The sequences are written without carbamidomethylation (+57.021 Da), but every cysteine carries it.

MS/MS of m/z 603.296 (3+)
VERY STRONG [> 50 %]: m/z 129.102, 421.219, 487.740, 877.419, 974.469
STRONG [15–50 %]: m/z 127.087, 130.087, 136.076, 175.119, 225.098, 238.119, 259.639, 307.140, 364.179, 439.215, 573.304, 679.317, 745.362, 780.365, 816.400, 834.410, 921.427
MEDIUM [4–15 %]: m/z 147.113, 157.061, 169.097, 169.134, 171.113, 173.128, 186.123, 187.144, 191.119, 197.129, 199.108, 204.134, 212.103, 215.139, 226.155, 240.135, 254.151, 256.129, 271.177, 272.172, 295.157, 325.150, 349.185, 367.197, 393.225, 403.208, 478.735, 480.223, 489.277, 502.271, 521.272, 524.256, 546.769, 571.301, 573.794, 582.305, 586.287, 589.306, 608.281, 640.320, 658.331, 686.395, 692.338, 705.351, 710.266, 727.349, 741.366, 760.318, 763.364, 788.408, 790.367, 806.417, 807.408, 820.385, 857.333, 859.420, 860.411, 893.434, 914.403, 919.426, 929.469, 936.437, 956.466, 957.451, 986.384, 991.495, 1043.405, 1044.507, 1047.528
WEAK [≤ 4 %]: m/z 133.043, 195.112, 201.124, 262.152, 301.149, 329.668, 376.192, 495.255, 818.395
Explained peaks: y1 = 175.119 | y2 = 262.152 | y3 = 349.185 | y4 = 480.223 | y5 = 608.281 | y6 = 679.317 | y7 = 780.365 | y8 = 877.419 | y8²⁺ = 439.215 | y9 = 974.469 | y9²⁺ = 487.740 | b2 = 225.098 | b4 = 421.219 | b5²⁺ = 259.639 | b6 = 589.306 | b6²⁺ = 295.157 | b8 = 763.364 | b9 = 834.410 | y9-H2O = 956.466 | y9-NH3 = 957.451 | y9-H2O²⁺ = 478.735 | b4-H2O = 403.208 | b6-H2O = 571.301 | b7-H2O = 658.331 | b7-H2O²⁺ = 329.668 | b8-H2O = 745.362 | b9-H2O = 816.400 | a4 = 393.225 | a9 = 806.417 | PA internal = 169.097 | PV-CO internal = 169.134 | PT-CO internal = 171.113 | PP internal = 195.112 | PV internal = 197.129 | PT internal = 199.108 | PAS-H2O internal = 238.119 | PAS internal = 256.129 | TAQ internal = 301.149 | APPT internal = 367.197 | PPTAQ internal = 495.255
Candidate: HSPVPASSAPPTAQMSSR
Posterior probability: 99%
PTMs: none
Intensity explained: 56%
Backbone bonds with an ion: 14 of 17
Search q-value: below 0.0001
Protein match: LIM zinc-binding domain-containing protein (DPMN_157902, A0A9D4ELF1)
Observed mass: 1806.866 Da
Another precursor seems to contribute: YGEFCQCSR, 2+, precursor 603.74. Ions: y5 = 710.266 | y6 = 857.333 | y7 = 986.384 | y8 = 1043.405

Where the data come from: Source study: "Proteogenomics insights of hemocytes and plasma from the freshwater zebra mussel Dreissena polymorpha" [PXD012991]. The specimen is from Dreissena polymorpha. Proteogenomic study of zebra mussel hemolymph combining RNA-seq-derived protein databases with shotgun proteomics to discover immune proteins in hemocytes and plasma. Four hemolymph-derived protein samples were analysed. Cleavage enzyme: trypsin. Which instrument? Q Exactive.